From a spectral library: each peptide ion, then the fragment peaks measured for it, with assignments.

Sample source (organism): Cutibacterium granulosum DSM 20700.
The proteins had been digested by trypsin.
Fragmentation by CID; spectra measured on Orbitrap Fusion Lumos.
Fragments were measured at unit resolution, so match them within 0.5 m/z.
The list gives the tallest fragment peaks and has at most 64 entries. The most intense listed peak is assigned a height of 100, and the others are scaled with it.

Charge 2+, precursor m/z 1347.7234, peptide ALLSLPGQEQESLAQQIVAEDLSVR
474.35, 26 = y4+; 475.31, 17; 589.54, 22; 590.41, 12; 669.18, 13; 718.43, 24 = y6+; 789.46, 100 = y7+; 790.52, 28 = y7+ M+1;
888.57, 84 = y8+; 889.51, 34 = y8+ M+1; 1001.58, 35 = y9+; 1002.78, 24 = y9+ M+1; 1021.70, 18; 1099.60, 97; 1112.68, 9 = y10-NH3+; 1129.80, 26 = y10+;
1130.65, 15 = y10+ M+1; 1131.70, 12; 1148.67, 9 = b11-H2O+; 1156.17, 11; 1166.65, 9 = b11+; 1167.71, 11; 1240.60, 16; 1252.38, 29;
1253.40, 14; 1254.44, 15; 1257.76, 23 = y11+; 1258.74, 45; 1259.70, 10; 1328.87, 61 = y12+; 1329.81, 43 = y12+ M+1; 1330.57, 14;
1365.90, 10; 1419.95, 15; 1438.98, 9; 1441.83, 20 = y13+; 1443.06, 32; 1443.80, 13; 1495.67, 9; 1528.89, 36 = y14+;
1529.94, 32 = y14+ M+1; 1531.04, 12; 1549.04, 8; 1658.01, 12 = y15+; 1660.06, 15; 1677.04, 9; 1693.98, 9 = b16+; 1705.18, 20;
1724.05, 10; 1786.08, 12 = y16+; 1787.09, 13 = y16+ M+1; 1790.13, 13; 1806.97, 22 = b17+; 1808.02, 21 = b17+ M+1; 1809.21, 14; 1888.30, 9;
1889.17, 21; 1897.08, 15; 1906.14, 14 = b18+; 1907.13, 20 = b18+ M+1; 1916.03, 14; 1946.00, 14; 1977.07, 9 = b19+; 1978.33, 10
Confidence: very high, 99%

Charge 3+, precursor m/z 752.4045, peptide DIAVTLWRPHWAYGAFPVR
229.08, 9 = b2+; 300.20, 19 = b3+; 371.24, 5 = y3+; 372.20, 4; 390.25, 4; 399.28, 11 = b4+; 482.33, 9 = b5-H2O+; 496.32, 6;
500.24, 10 = b5+; 518.22, 4; 521.34, 3; 569.23, 4; 595.43, 11 = b6-H2O+ or b10++; 614.55, 4; 646.35, 13 = y6+; 647.45, 4 = y6+ M+1;
648.46, 3; 651.07, 7 = y11++; 687.61, 8; 689.01, 6; 703.21, 4; 705.74, 4; 710.01, 6; 714.24, 4;
724.18, 22 = b12++; 726.39, 4; 729.00, 7 = y12++; 734.48, 6; 743.49, 15; 792.13, 6; 805.68, 10 = b13++; 806.47, 5;
809.49, 21 = y7+; 810.71, 10; 822.09, 40 = y13++; 822.99, 5; 828.06, 5; 834.42, 3; 876.74, 7; 878.82, 30 = y14++;
879.62, 5; 880.66, 15 = y8+; 881.52, 9 = y8+ M+1; 882.45, 4; 891.51, 4; 909.74, 6; 913.48, 7; 920.46, 4;
929.39, 100 = y15++; 930.33, 9; 933.51, 3; 934.47, 3; 955.60, 12 = b8+; 970.30, 8; 978.85, 17 = y16++; 984.14, 8;
1005.26, 7; 1014.24, 19 = y17++; 1014.95, 8; 1015.74, 12; 1022.11, 7; 1065.00, 4; 1066.63, 10 = y9+; 1189.60, 4 = b10+
Confidence: very high, 99%

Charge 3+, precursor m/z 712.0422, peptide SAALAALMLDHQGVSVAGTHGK
230.16, 11 = b3+; 272.23, 15; 301.13, 18; 325.21, 7 = b4-H2O+; 388.20, 32; 389.17, 8; 396.23, 13 = b5-H2O+; 429.52, 9;
450.09, 9; 467.24, 11 = b6-H2O+; 485.29, 8 = b6+; 496.34, 9; 499.25, 24 = y5+; 500.35, 11; 501.32, 13; 570.37, 37 = y6+;
571.31, 8 = y6+ M+1; 580.36, 7; 588.36, 7; 598.51, 25; 599.56, 100; 600.21, 8; 631.37, 8 = b13-H2O++; 632.32, 8;
640.49, 17 = b13++; 646.88, 14 = y13++; 656.25, 21; 669.42, 14 = y7+; 670.42, 9; 676.11, 10; 689.90, 7 = b14++; 694.42, 40 = y14-H2O++;
703.77, 34 = y14++; 704.81, 8; 724.82, 10; 725.56, 8; 756.46, 35 = y8+; 757.39, 18 = y8+ M+1; 768.69, 35 = y15++; 769.49, 21;
810.50, 9; 825.82, 11 = y16++; 826.54, 13; 843.57, 8; 861.23, 32 = y17++; 862.21, 15; 896.67, 44 = y18++; 897.52, 53 = b19++;
898.90, 7; 928.49, 19; 951.73, 8; 952.71, 11; 954.00, 12; 988.92, 14 = y20++; 994.62, 7 = b21++; 1004.01, 8;
1009.54, 9; 1036.67, 27; 1037.55, 9; 1123.65, 13; 1124.65, 10; 1140.59, 10; 1197.68, 27; 1198.65, 11
Confidence: very high, 99%